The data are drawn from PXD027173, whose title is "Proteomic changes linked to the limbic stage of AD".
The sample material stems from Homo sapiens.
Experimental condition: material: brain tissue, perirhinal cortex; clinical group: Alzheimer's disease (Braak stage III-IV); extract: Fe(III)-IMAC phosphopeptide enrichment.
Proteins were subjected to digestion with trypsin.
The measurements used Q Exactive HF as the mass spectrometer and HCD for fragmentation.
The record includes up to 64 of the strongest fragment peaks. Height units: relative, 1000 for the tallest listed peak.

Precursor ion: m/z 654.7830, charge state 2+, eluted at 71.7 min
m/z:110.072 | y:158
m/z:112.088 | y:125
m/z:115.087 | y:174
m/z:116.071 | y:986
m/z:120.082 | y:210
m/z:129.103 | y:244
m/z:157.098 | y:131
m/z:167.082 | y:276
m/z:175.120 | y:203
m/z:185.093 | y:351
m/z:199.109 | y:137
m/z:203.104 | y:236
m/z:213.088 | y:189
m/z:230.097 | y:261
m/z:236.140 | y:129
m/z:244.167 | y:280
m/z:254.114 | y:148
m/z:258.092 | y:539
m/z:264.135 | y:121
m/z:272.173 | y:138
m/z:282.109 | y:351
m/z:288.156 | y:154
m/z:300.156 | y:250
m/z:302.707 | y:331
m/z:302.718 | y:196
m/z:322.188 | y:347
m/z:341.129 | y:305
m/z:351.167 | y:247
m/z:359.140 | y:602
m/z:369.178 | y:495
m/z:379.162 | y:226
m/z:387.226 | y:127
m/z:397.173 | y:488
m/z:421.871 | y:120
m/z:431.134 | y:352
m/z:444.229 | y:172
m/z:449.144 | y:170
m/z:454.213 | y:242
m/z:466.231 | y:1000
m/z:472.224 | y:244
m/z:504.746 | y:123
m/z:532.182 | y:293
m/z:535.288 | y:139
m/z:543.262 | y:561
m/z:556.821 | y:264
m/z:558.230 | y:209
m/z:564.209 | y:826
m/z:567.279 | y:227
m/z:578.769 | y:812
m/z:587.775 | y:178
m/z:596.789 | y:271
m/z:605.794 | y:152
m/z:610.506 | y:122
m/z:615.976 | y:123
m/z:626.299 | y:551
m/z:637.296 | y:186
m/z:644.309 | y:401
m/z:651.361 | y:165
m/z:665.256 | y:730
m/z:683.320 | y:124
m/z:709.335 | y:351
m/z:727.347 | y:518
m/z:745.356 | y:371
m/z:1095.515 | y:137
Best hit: PC(+57.02)TLATTPS(+79.97)PSP 0.65; or PC(+57.02)TLATTPSPS(+79.97)P 0.30
The peaks do not settle the modification site.
Neutral mass: 1307.551 Da
Annotation (top candidate): 116.071 y1; 185.093 y2-H2O; 199.109 internal TP; 203.104 y2; 230.097 a2; 258.092 b2; 300.156 y3; 341.129 b3-H2O; 359.140 b3; 369.178 y4-H3PO4; 387.226 internal TLAT; 444.229 a4; 449.144 y4-H2O; 454.213 b4-H2O; 466.231 y5-H3PO4; 472.224 b4; 543.262 b5; 564.209 y5; 567.279 y6-H3PO4; 605.794 precursor-H3PO4²⁺; 626.299 b6-H2O; 644.309 b6; 665.256 y6; 727.347 b7-H2O; 745.356 b7; 1095.515 b11-H3PO4